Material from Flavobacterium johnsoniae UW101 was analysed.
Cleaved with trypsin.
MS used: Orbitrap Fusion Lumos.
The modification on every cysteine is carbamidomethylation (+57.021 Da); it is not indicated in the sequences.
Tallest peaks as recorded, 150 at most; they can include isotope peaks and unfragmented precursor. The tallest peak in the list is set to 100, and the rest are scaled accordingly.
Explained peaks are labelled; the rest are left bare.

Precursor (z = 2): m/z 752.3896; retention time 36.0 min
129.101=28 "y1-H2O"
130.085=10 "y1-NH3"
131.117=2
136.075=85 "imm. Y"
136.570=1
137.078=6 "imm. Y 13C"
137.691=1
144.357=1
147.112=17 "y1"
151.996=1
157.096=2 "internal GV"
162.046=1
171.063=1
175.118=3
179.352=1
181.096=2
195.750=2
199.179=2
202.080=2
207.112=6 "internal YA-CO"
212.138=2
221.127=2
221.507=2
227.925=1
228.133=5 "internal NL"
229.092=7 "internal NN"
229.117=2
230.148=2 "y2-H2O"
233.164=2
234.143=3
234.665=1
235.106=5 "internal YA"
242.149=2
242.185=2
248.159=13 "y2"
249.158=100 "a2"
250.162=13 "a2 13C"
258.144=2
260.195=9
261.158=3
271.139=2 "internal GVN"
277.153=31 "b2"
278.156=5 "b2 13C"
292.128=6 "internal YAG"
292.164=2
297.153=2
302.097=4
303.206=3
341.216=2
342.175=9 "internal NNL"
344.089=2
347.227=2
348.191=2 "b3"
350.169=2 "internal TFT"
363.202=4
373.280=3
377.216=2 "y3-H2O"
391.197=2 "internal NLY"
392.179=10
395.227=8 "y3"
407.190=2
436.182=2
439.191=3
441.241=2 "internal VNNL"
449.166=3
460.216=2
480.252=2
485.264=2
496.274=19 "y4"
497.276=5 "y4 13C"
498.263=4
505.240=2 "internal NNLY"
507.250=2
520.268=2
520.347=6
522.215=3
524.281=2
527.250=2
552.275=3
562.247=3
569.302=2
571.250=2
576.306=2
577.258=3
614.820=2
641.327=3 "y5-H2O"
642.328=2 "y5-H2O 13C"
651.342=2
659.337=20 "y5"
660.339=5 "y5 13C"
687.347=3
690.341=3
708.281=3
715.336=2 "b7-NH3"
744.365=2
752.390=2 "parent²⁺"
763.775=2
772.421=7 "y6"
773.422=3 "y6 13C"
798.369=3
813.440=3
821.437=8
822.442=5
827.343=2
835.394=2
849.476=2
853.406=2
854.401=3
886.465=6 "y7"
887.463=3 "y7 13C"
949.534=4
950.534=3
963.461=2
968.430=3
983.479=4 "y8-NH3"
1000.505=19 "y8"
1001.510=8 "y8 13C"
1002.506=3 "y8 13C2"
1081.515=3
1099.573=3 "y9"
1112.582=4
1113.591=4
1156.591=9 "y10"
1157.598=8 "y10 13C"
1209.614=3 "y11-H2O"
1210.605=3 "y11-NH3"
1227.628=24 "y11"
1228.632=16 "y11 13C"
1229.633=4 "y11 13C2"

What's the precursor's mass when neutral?
The m/z less the proton mass (1.00728), all multiplied by 2, is 1502.765 Da.

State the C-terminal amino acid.
Lysine, written K.

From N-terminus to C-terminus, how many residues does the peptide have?
13 residues.

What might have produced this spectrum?
LYAGVNNLYTFTK
Probability correct: 0.99

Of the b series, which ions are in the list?
b2 and b3.

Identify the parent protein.
SusC-like TonB-dependent receptor (Fjoh_2431, A5FH56), residues 962 to 974.